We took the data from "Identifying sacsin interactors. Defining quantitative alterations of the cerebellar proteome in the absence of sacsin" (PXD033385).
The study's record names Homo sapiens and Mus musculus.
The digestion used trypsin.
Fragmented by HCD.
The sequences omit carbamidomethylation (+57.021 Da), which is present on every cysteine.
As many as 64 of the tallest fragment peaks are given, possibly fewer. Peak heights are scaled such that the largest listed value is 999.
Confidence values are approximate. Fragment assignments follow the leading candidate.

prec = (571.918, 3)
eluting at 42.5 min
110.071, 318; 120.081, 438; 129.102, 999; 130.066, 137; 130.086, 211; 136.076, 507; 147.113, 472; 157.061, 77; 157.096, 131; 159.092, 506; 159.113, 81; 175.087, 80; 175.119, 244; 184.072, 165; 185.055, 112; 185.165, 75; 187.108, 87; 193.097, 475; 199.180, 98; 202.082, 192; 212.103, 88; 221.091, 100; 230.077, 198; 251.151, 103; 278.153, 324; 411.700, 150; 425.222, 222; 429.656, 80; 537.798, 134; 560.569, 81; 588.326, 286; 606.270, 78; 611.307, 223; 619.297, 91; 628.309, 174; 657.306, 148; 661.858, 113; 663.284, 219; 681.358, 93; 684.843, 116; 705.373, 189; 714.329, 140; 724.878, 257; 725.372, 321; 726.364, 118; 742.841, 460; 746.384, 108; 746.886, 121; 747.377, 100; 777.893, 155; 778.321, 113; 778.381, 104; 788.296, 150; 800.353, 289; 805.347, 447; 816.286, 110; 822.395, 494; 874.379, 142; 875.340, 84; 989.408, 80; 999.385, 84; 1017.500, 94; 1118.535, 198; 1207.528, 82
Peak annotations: 147.113 = y1; 278.153 = y2; 425.222 = y3; 822.395 = y6; 411.700 = y6++; 657.306 = y10++; 714.329 = y11++; 742.841 = y12++; 800.353 = y13++; 230.077 = b2; 989.408 = b9; 129.102 = y1-H2O; 130.086 = y1-NH3; 202.082 = a2; 120.081 = imm F; 136.076 = imm Y; 159.092 = imm W
Peptide matches:
* NDGNYRGDPNWFMK: high, 99%
Mods: none | Elemental formula: C75H104N22O23S | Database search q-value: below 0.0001 | Protein: Transgelin (Tagln, P37804) | Residues: 141-154 | Residues the ladder does not order: Y5-D8, N10-W11